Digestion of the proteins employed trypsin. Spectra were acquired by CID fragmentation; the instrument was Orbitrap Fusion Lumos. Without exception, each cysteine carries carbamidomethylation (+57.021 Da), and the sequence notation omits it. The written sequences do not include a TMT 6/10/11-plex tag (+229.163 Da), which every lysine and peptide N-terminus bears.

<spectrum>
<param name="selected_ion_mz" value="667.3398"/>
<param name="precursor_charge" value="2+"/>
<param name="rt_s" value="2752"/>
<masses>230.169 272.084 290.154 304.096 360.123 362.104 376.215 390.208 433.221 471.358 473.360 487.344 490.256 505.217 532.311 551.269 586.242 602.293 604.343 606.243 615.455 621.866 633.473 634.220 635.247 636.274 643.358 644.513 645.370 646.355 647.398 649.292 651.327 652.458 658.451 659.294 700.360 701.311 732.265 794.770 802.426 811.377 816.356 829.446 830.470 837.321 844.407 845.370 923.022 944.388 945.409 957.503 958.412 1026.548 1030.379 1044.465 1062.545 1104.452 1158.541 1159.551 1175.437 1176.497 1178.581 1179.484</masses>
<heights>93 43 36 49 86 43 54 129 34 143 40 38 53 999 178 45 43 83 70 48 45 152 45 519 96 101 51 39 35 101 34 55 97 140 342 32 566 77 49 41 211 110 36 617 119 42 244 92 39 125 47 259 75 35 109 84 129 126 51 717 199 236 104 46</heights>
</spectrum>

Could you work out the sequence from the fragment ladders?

The precursor ion at m/z 667.3398 carries charge 2+, so its neutral mass is 1332.665 Da.

y ladder from the C-terminus, baseline water + proton = 19.018:
y2 290.154: +271.136 = possibly D + R (order not shown)
y4 490.256: +200.102 = possibly L/I + S, or T + V (order not shown)
y(n) 829.446: +339.190 = residues not identified by this step
Beyond the last y ion, up to the whole peptide (MH+): 504.23 = possibly C(+57.02) + D, after taking off the terminal +229.16 (order not shown)

Take a proton (1.007) as the start and read the b series from the N-terminus:
b1 390.208: +389.201 = C(+57.02) with the terminal +229.16
b2 505.217: +115.009 = D
b(n) 844.407: +339.190 = residues not identified by this step
b(n) 957.503: +113.096 = L/I
b(n) 1159.551: +202.048 = possibly D + S (order not shown)
From the final b ion to the full peptide (MH+, water subtracted): 156.11 = R

Given the precursor mass, the b ion at 957.503 and the y ion at 290.154 break bonds that are 87.02 apart: S
Given the precursor mass, the b ion at 1159.551 and the y ion at 290.154 break bonds that are 115.03 apart: a mass that would fit D

From these steps alone: CD{339.190}LS{115.03}R. L is written for L/I.

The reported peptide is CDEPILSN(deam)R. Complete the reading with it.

EPI accounts for the 339.190 gap (calc. 339.179).
N(deam) accounts for the 115.03 gap (calc. 115.027).
The peptide's calculated mass is 1332.655 Da.

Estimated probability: 0.98
Fragment annotation:
290.154 → y2
490.256 → y4
829.446 → y7
390.208 → b1
505.217 → b2
844.407 → b5
957.503 → b6
1159.551 → b8
1026.548 → b7-18
230.169 → tag ion